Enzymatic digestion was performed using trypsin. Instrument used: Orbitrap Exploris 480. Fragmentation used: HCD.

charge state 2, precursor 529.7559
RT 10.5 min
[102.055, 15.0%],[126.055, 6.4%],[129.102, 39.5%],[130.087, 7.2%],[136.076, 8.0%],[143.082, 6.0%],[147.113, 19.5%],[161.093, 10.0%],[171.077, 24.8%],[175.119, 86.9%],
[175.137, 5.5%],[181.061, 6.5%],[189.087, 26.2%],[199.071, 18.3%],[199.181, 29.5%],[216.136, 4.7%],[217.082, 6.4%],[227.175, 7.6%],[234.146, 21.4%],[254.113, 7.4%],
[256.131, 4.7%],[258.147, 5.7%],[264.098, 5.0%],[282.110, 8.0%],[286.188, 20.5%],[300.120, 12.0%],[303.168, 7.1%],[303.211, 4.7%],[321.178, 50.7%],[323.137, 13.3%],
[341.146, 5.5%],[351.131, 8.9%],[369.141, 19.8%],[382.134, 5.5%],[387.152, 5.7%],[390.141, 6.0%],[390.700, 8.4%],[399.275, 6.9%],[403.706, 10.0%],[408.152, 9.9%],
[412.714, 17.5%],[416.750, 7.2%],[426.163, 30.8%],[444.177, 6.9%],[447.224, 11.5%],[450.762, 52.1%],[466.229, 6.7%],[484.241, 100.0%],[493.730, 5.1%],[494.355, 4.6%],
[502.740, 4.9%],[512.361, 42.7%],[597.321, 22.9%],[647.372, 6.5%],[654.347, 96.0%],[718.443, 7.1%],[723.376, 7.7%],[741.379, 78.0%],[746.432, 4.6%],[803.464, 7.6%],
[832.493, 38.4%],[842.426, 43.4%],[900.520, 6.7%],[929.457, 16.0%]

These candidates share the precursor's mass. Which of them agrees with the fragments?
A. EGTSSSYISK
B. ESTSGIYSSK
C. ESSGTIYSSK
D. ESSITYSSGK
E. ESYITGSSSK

Candidate B. The matched b and y ions number 4 for A, 10 for B, 8 for C, 4 for D and 6 for E.

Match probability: 99%
Annotated peaks: 147.113 (y1), 234.146 (y2), 321.178 (y3), 484.241 (y4), 597.321 (y5), 654.347 (y6), 741.379 (y7), 842.426 (y8), 929.457 (y9), 217.082 (b2), 129.102 (y1-H2O), 130.087 (y1-NH3), 216.136 (y2-H2O), 303.168 (y3-H2O), 466.229 (y4-H2O), 723.376 (y7-H2O), 412.714 (y8-H2O++), 199.071 (b2-H2O), 300.120 (b3-H2O), 387.152 (b4-H2O), 444.177 (b5-H2O), 102.055 (a1), 189.087 (a2), 258.147 (SGI internal), 136.076 (imm(Y))